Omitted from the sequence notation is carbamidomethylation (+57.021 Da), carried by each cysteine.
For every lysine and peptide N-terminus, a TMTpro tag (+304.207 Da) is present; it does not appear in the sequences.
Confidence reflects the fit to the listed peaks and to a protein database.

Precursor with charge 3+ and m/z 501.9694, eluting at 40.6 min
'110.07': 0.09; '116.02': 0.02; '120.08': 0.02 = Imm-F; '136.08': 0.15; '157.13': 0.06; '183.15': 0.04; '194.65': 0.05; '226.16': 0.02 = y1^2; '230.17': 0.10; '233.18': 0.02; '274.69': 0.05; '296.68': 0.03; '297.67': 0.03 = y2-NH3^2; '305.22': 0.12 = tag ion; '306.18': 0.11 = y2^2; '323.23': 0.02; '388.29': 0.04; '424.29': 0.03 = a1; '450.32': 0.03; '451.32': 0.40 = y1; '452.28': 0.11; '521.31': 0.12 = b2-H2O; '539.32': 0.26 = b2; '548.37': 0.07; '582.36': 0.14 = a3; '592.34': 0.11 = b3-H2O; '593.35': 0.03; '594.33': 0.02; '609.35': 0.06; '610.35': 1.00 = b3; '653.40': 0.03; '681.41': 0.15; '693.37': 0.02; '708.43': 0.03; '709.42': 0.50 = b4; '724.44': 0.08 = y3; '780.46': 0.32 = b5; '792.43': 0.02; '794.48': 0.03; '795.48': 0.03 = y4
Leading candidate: FSAVALCK
Match probability: 99%
Modifications: only the fixed ones
Mass error: +5.8 ppm
Intensity explained: 72%
Backbone bonds with an ion: 6 of 7
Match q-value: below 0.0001
Species: Mus musculus
Measured neutral mass: 1502.886 Da
Order taken from the database: F1-S2

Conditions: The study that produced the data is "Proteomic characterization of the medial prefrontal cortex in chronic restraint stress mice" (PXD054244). The sample was prepared from Mus musculus. Recorded for this sample: material: medial prefrontal cortex. The proteins were cleaved with trypsin. Tandem mass spectra were obtained on Orbitrap Fusion Lumos.